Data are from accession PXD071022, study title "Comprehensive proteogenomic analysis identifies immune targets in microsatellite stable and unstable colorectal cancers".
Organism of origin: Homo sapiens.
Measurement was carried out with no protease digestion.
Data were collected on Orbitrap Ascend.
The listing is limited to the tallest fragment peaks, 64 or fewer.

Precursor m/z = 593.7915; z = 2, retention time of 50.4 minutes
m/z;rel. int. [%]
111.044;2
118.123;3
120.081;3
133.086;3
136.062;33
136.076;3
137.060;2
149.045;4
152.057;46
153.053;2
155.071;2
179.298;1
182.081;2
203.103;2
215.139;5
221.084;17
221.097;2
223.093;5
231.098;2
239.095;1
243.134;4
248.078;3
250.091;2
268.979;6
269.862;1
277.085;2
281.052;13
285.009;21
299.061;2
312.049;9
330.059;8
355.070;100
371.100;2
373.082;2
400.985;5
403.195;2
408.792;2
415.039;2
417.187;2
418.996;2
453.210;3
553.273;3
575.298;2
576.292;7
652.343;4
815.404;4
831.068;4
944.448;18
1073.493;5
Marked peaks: y7 = 944.45, y8 = 1073.49, a2 = 215.14, y6 = 815.40, y5 = 652.34, b2 = 243.13, imm(Y) = 136.08, y4 = 553.27, y1 = 182.08
Proposed peptides:
1) LEEYVRSQY, 90%
Formula: C53H79N13O18; Cleavages seen: 6 of 8; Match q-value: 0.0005; Measured neutral mass: 1185.568 Da